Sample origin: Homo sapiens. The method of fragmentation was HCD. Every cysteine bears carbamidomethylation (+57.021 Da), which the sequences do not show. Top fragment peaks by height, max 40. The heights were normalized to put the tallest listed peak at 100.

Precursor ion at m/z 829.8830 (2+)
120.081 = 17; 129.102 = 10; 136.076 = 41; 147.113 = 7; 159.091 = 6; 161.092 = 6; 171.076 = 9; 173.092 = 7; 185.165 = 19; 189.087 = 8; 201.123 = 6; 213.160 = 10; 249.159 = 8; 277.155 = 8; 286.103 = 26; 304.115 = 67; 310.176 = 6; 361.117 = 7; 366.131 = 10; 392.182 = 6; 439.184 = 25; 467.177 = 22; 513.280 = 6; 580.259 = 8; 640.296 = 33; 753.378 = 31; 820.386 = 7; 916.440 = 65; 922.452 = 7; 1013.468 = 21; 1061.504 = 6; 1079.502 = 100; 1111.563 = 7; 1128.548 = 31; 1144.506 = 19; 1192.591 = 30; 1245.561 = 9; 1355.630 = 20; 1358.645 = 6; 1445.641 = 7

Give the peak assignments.
147.11,y1
310.18,y2
640.30,y5
753.38,y6
916.44,y7
1079.50,y8
1192.59,y9
189.09,b2
304.12,b3
467.18,b4
580.26,b5
129.10,y1-H2O
1061.50,y8-H2O
171.08,b2-H2O
286.10,b3-H2O
161.09,a2
439.18,a4
201.12,IS internal
249.16,YL-CO internal
277.16,YL internal
366.13,SDY internal
392.18,DYL internal
136.08,Y immonium

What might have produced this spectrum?
TSDYLYYISNEYK (almost certain)